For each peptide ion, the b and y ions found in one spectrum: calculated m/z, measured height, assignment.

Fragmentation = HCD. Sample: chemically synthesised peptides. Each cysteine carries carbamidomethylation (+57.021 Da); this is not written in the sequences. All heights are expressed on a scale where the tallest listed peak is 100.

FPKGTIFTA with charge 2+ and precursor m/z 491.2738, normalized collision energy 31
```
191.103=100 "y2"
245.128=6 "b2"
373.223=13 "b3"
446.750=5 "b8++"
531.293=11 "b5"
644.377=84 "b6"
791.445=70 "b7"
834.472=8 "y8"
```

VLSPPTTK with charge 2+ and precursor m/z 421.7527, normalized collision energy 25
```
147.113=1 "y1"
213.160=28 "b2"
248.160=1 "y2"
272.160=4 "y5++"
300.192=5 "b3"
315.676=5 "y6++"
349.208=1 "y3"
372.219=1 "y7++"
446.261=9 "y4"
543.314=24 "y5"
630.346=100 "y6"
743.430=13 "y7"
```

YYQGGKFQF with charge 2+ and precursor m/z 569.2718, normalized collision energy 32
```
166.086=45 "y1"
327.134=35 "b2"
569.308=26 "y4"
626.330=12 "y5"
683.351=100 "y6"
811.410=30 "y7"
974.473=22 "y8"
```

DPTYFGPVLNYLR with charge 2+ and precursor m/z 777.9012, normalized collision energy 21
```
175.119=4 "y1"
213.087=6 "b2"
288.203=3 "y2"
314.135=31 "b3"
437.761=2 "y7++"
451.266=4 "y3"
466.272=1 "y8++"
477.198=37 "b4"
539.806=7 "y9++"
565.309=9 "y4"
621.338=7 "y10++"
624.266=53 "b5"
671.861=10 "y11++"
678.393=8 "y5"
681.288=30 "b6"
720.388=8 "y12++"
874.515=43 "y7"
877.409=4 "b8"
931.536=93 "y8"
990.493=4 "b9"
1078.604=100 "y9"
1104.536=2 "b10"
1241.668=17 "y10"
1267.599=1 "b11"
1342.715=6 "y11"
1380.683=1 "b12"
```

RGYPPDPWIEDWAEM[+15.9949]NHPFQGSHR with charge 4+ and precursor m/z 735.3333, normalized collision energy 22
```
175.119=1 "y1"
237.627=2 "b4++"
286.153=1 "b5++"
343.666=4 "b6++"
377.193=15 "b3"
392.193=20 "b7++"
414.709=1 "y7++"
456.231=2 "y4"
474.246=3 "b4"
476.214=2 "y12+++"
483.239=3 "y8++"
485.233=30 "b8++"
538.241=7 "y13+++"
540.260=3 "y9++"
541.775=41 "b9++"
576.583=3 "y14+++"
606.296=19 "b10++"
613.778=6 "y10++"
619.597=5 "y15+++"
657.292=19 "y16+++"
663.809=10 "b11++"
678.299=29 "y11++"
686.326=67 "b6"
713.818=49 "y12++"
751.669=49 "y18+++"
756.849=10 "b12++"
783.378=27 "b7"
792.367=7 "b13++"
806.857=34 "y13++"
828.411=6 "y7"
854.713=2 "y21+++"
864.371=54 "y14++"
928.892=100 "y15++"
930.406=12 "b15++"
969.458=45 "b8"
985.434=39 "y16++"
987.428=1 "b16++"
1078.474=5 "y17++"
1082.542=7 "b9"
1127.000=3 "y18++"
1211.584=2 "b10"
1326.611=4 "b11"
```

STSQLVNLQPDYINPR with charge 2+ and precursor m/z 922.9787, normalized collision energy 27
```
175.119=2 "y1"
189.087=5 "b2"
272.172=16 "y2"
276.119=1 "b3"
386.215=14 "y3"
404.178=9 "b4"
517.262=19 "b5"
616.330=11 "b6"
662.362=14 "y5"
721.394=1 "y12++"
730.373=4 "b7"
777.389=3 "y6"
785.423=1 "y13++"
843.457=15 "b8"
874.442=100 "y7"
971.516=6 "b9"
1002.500=39 "y8"
1115.584=17 "y9"
1229.627=48 "y10"
1328.696=24 "y11"
1346.659=1 "b12"
1441.780=6 "y12"
1459.743=1 "b13"
```

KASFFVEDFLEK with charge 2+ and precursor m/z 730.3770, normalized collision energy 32
```
147.113=100 "y1"
200.139=62 "b2"
276.155=51 "y2"
287.171=22 "b3"
389.239=27 "y3"
434.240=21 "b4"
440.227=8 "y7++"
536.308=49 "y4"
581.308=19 "b5"
587.295=13 "y9++"
651.335=47 "y5"
657.324=12 "b11++"
680.377=19 "b6"
780.377=38 "y6"
879.446=40 "y7"
1026.514=40 "y8"
1071.515=23 "b9"
1173.583=24 "y9"
1184.599=18 "b10"
1260.615=42 "y10"
1313.641=13 "b11"
1331.652=33 "y11"
```

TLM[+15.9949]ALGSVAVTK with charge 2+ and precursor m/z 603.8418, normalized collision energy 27
```
147.113=4 "y1"
215.139=27 "b2"
248.160=18 "y2"
347.229=6 "y3"
362.174=18 "b3"
387.740=1 "y8++"
418.266=9 "y4"
433.212=26 "b4"
496.776=65 "y10++"
517.334=5 "y5"
546.296=10 "b5"
553.318=10 "y11++"
603.317=6 "b6"
604.366=17 "y6"
661.388=100 "y7"
690.349=1 "b7"
774.472=41 "y8"
789.417=2 "b8"
845.509=57 "y9"
860.455=2 "b9"
959.523=1 "b10"
992.544=52 "y10"
1105.629=1 "y11"
```

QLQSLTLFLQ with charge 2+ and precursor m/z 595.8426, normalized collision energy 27
```
147.076=100 "y1"
242.150=5 "b2"
260.160=53 "y2"
370.208=5 "b3"
407.229=7 "y3"
520.313=2 "y4"
570.325=3 "b5"
621.361=3 "y5"
671.372=6 "b6"
784.456=16 "b7"
931.525=20 "b8"
1044.609=7 "b9"
```

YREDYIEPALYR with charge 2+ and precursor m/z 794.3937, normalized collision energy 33
```
175.119=48 "y1"
320.172=14 "b2"
338.182=9 "y2"
449.214=6 "b3"
451.266=3 "y3"
485.219=4 "b7++"
522.303=2 "y4"
533.746=5 "b8++"
564.241=82 "b4"
569.264=5 "b9++"
619.356=100 "y5"
712.862=6 "y11++"
727.305=10 "b5"
748.399=22 "y6"
840.389=14 "b6"
861.483=21 "y7"
969.431=65 "b7"
1024.546=70 "y8"
1137.521=20 "b9"
1139.573=15 "y9"
1250.605=23 "b10"
1268.616=30 "y10"
1413.668=12 "b11"
```

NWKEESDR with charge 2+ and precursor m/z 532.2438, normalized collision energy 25
```
175.119=20 "y1"
301.130=40 "b2"
377.178=9 "y3"
382.183=31 "y6++"
429.224=3 "b3"
475.222=37 "y7++"
506.221=19 "y4"
558.267=6 "b4"
635.263=70 "y5"
687.310=6 "b5"
763.358=100 "y6"
889.369=10 "b7"
```

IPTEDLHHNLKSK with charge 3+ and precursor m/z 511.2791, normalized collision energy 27
```
147.113=2 "y1"
211.144=6 "b2"
234.145=5 "y2"
362.240=1 "y3"
363.716=7 "y6++"
432.246=2 "y7++"
441.234=2 "b4"
472.235=1 "b8++"
475.324=1 "y4"
488.788=14 "y8++"
529.257=2 "b9++"
546.301=4 "y9++"
556.261=5 "b5"
589.367=3 "y5"
610.823=10 "y10++"
649.846=1 "b11++"
661.347=46 "y11++"
709.873=100 "y12++"
726.426=5 "y6"
806.404=2 "b7"
863.485=2 "y7"
976.569=1 "y8"
1057.506=2 "b9"
```